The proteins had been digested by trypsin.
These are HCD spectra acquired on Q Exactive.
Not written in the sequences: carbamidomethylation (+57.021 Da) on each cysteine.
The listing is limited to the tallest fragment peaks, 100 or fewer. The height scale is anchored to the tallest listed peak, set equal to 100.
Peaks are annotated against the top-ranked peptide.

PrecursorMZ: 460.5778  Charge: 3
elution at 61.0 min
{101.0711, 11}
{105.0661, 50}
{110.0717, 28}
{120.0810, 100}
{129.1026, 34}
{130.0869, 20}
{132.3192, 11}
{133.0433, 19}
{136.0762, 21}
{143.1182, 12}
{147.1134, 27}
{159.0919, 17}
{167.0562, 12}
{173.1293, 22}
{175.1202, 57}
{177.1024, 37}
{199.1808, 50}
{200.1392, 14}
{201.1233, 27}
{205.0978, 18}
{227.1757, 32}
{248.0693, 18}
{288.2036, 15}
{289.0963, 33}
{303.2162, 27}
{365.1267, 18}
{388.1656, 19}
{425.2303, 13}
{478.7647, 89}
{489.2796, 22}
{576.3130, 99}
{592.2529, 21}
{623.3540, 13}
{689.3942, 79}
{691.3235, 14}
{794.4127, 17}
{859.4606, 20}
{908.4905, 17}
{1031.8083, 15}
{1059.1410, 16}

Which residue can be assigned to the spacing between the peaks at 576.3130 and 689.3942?
Subtraction gives 113.0812, which matches the residue mass of leucine or isoleucine (L/I) (113.0841).

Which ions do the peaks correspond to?
175.1202 y1 +R; 288.2036 y2 +L; 489.2796 y4 +SN; 576.3130 y5 +S; 689.3942 y6 +I; 205.0978 b2 +GF; 365.1267 b3 +C; 592.2529 b5 +QV; 691.3235 b6 +V; 177.1024 a2; 173.1293 internal-IS-CO; 201.1233 internal-IS; 289.0963 internal-CQ; 388.1656 internal-CQV; 101.0711 Q immonium; 120.0810 F immonium; 133.0433 C(cam) immonium

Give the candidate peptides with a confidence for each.
- GFCQVVISSNLR [almost certain]

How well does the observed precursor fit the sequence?
Calculated m/z: 460.5748; error: +6.4 ppm.

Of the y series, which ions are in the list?
y1, y2, y4, y5 and y6.

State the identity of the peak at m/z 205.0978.
The signal at m/z 205.0978 is annotated b2: the first 2 residues (GF), charge 1+.